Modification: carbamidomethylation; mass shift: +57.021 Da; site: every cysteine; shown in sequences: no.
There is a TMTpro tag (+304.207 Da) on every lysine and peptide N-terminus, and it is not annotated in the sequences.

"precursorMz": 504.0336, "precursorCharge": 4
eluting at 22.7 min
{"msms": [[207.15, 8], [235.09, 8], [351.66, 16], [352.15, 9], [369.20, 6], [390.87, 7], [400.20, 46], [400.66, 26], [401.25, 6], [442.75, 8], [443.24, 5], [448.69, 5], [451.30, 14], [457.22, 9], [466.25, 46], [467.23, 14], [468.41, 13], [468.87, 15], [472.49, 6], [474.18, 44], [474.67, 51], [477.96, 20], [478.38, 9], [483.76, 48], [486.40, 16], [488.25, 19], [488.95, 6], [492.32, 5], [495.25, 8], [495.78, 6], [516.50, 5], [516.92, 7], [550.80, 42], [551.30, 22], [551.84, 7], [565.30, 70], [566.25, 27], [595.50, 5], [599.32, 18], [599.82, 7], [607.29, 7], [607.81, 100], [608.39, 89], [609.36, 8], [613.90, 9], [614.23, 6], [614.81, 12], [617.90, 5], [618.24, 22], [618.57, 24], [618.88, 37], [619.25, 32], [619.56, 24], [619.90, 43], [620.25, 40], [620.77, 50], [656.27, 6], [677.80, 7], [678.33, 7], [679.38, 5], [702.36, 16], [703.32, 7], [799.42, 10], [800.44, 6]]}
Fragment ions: 466.25 (y3), 565.30 (y4), 702.36 (y5), 351.66 (y5^2+), 235.09 (y5^3+), 799.42 (y6), 400.20 (y6^2+), 457.22 (y7^2+), 442.75 (b2^2+), 486.40 (b3^2+), 550.80 (b4^2+), 607.81 (b5^2+), 483.76 (b7^3+), 613.90 (b10^3+), 467.23 (y3 isotope), 566.25 (y4 isotope), 703.32 (y5 isotope), 800.44 (y6 isotope)
Peptide call: KFSENPHVYQR [confident, 99%]
Modified residues: only the fixed ones
Calculated monoisotopic mass: 2012.1089 Da
Intensity explained: 39%
Bonds covered: 8 of 10
From protein: RNA/RNP complex-1-interacting phosphatase (DUSP11, O75319)
Protein positions: 266-276
Precursor neutral mass: 2012.105 Da

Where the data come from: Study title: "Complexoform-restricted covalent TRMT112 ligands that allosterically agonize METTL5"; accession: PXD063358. Species of origin: Homo sapiens. Experimental condition: strain: Ramos; material: cells; extract: streptavidin enrichment of probe-labelled proteins (protein-directed ABPP); method: TMT multiplex, MS3, Orbitrap; multiplexed conditions: DMSO or competitors FWG-1A, FWG-1B, FWG-2A, FWG-2B (50 µM, 3 h) followed by alkyne probes FWG-3A, FWG-3B, FWG-4A, FWG-4B (10 µM, 1 h); fraction: 09. The proteins had been digested by trypsin. Peptides were fragmented with CID. Fragment masses are of low resolution, good to about 0.5 m/z.